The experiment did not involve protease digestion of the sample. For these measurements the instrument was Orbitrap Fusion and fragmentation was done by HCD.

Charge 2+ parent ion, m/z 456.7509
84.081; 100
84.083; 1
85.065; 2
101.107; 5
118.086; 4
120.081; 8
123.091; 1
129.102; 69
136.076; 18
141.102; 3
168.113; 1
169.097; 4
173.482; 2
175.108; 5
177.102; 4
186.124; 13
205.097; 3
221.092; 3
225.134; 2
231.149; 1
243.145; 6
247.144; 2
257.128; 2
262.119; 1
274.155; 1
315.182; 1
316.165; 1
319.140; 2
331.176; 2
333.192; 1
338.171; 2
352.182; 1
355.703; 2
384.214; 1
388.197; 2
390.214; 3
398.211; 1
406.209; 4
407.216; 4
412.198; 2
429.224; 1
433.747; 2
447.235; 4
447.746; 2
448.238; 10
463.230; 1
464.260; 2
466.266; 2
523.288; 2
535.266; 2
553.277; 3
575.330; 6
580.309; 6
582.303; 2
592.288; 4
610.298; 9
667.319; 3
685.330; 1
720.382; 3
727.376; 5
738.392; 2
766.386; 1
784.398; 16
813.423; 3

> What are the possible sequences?
1. KGFGGKYGV [firm]

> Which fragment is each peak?
84.081 = immonium K-17, 136.076 = immonium Y, 784.398 = y8, 186.124 = b2, 448.238 = precursor-17(2+), 120.081 = immonium F, 575.330 = b6, 580.309 = y6, 243.145 = int(GGK), 175.108 = y2, 727.376 = y7, 101.107 = a1, 169.097 = b2-17, 447.235 = b5, 118.086 = y1, 406.209 = int(GGKY), 390.214 = b4, 720.382 = b7-18, 738.392 = b7, 466.266 = y4, 338.171 = y3, 523.288 = y5, 447.746 = precursor-18(2+), 319.140 = int(GFGG), 168.113 = b2-18, 262.119 = int(GFG), 316.165 = b3-17, 429.224 = b5-18, 333.192 = b3, 315.182 = b3-18, 398.211 = b8(2+)